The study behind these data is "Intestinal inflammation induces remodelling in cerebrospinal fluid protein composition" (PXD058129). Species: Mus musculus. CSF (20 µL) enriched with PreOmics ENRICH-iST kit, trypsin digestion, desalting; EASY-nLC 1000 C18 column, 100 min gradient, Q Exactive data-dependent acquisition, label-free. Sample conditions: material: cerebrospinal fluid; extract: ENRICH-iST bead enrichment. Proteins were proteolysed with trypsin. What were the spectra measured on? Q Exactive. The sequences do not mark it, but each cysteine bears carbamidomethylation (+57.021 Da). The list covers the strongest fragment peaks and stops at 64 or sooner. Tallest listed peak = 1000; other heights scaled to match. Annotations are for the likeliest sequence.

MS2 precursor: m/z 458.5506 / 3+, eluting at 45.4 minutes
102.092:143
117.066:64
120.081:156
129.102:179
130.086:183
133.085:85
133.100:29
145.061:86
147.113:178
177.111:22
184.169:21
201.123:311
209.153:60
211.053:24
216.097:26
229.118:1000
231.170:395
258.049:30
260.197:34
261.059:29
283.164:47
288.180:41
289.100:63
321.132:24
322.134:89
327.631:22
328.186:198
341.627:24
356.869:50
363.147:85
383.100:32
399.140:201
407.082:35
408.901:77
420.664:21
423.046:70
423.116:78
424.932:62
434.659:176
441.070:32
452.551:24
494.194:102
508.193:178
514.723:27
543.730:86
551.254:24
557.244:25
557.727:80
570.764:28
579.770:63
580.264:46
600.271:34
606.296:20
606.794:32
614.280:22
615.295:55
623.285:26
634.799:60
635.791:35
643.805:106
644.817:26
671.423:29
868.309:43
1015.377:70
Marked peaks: 117.066 a2 | 120.081 imm F | 129.102 y1-18 | 130.086 y1-17 | 145.061 b2 | 147.113 y1 | 216.097 b3 | 260.197 y2 | 452.551 p-18^3+ | 514.723 y9-17^2+ | 579.770 y10^2+ | 615.295 y11^2+ | 634.799 y12-18^2+ | 643.805 y12^2+ | 868.309 b9 | 1015.377 b10
Assignment: SGALNSNDAFVLK with a calcium ion in place of two protons (+37.947 Da); the site is not settled
Probability: 0.90
Protein: Gelsolin (Gsn, P13020)
Protein positions: 583-595